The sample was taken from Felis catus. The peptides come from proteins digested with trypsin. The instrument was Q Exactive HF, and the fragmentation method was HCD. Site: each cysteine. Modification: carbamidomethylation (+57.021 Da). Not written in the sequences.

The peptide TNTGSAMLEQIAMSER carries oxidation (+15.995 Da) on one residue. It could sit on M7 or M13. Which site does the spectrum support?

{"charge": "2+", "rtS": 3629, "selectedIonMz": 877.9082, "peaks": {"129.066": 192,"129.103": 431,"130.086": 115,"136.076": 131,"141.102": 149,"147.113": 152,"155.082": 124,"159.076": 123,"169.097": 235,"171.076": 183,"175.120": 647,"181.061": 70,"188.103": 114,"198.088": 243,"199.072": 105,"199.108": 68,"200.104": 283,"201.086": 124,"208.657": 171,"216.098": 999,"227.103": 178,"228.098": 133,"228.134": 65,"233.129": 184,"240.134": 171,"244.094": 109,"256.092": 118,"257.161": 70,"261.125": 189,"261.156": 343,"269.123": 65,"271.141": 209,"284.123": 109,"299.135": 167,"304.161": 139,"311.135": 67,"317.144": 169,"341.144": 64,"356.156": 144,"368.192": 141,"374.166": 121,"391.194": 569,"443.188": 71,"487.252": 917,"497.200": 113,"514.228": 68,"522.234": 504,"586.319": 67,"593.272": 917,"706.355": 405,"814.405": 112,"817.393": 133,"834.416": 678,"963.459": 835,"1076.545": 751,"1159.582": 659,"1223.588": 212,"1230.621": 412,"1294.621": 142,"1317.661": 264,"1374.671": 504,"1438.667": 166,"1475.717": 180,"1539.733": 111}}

Modification site M7, peptide TNTGSAM[Oxidation]LEQIAMSER. Localization to M7 is in line with y5 at 593.272, y8 at 963.459 and y9 at 1076.545; localization to M13 is not.

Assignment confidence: almost certain
Ions assigned: 159.076 [internal TG]; 175.120 [y1]; 188.103 [a2]; 198.088 [b2-H2O]; 199.072 [b2-NH3]; 216.098 [b2]; 299.135 [b3-H2O]; 304.161 [y2]; 317.144 [b3]; 356.156 [b4-H2O]; 374.166 [b4]; 391.194 [y3]; 443.188 [b5-H2O]; 514.228 [b6-H2O]; 522.234 [y4]; 593.272 [y5]; 706.355 [y6]; 817.393 [y7-NH3]; 834.416 [y7]; 963.459 [y8]; 1076.545 [y9]; 1159.582 [y10-CH4SO]; 1223.588 [y10]; 1230.621 [y11-CH4SO]; 1294.621 [y11]; 1374.671 [y13-CH4SO]; 1438.667 [y13]; 1475.717 [y14-CH4SO]; 1539.733 [y14]